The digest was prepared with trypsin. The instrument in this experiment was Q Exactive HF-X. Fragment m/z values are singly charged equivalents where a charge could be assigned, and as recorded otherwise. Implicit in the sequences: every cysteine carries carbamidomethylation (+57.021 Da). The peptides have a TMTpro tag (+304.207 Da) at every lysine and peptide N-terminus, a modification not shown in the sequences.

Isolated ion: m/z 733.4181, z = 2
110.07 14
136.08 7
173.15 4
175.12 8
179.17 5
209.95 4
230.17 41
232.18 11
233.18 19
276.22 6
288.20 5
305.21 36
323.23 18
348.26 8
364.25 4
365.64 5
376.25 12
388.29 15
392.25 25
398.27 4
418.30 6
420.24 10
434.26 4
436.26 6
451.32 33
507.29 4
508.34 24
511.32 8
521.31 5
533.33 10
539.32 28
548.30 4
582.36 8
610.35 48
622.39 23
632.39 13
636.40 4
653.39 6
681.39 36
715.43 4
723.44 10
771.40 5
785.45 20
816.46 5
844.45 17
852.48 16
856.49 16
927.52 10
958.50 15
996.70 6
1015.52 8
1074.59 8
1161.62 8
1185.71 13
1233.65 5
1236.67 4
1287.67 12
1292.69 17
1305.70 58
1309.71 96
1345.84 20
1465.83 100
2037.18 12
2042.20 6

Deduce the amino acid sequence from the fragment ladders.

Since the precursor at m/z 733.4181 has charge 2+, its neutral mass is 1464.822 Da.

The y ladder begins at 19.018 (water plus a proton) and is read from the C-terminus:
y1 451.32: +432.30 = K(+304.21)
y2 508.34: +57.02 = G
y3 622.39: +114.05 = N
y4 785.45: +163.06 = Y
y5 856.49: +71.04 = A
y6 927.52: +71.03 = A
y7 1074.59: +147.07 = F
What is left from the last y ion to MH+: 391.24 = S with the terminal +304.21

b ladder as read from the N-terminus, with a proton (1.007) as the base:
b1 392.25: +391.24 = S with the terminal +304.21
b2 539.32: +147.07 = F
b3 610.35: +71.03 = A
b4 681.39: +71.04 = A
b5 844.45: +163.06 = Y
b6 958.50: +114.05 = N
b7 1015.52: +57.02 = G
From: last b ion; to: whole peptide (MH+ - H2O); difference: 432.30 = K(+304.21)

matched_peptide = SFAAYNGK; calculated_mass = 1464.822 Da.

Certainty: 99%
Peaks accounted for:
Y immonium 136.08
cleaved tag 305.21
a1 364.25
b1 392.25
y1 451.32
y2 508.34
a2 511.32
b2-H2O 521.31
b2 539.32
a3 582.36
b3 610.35
y3 622.39
a4 653.39
b4 681.39
y4 785.45
a5 816.46
b5 844.45
y5 856.49
y6 927.52
b6 958.50
b7 1015.52
y7 1074.59
precursor 1465.83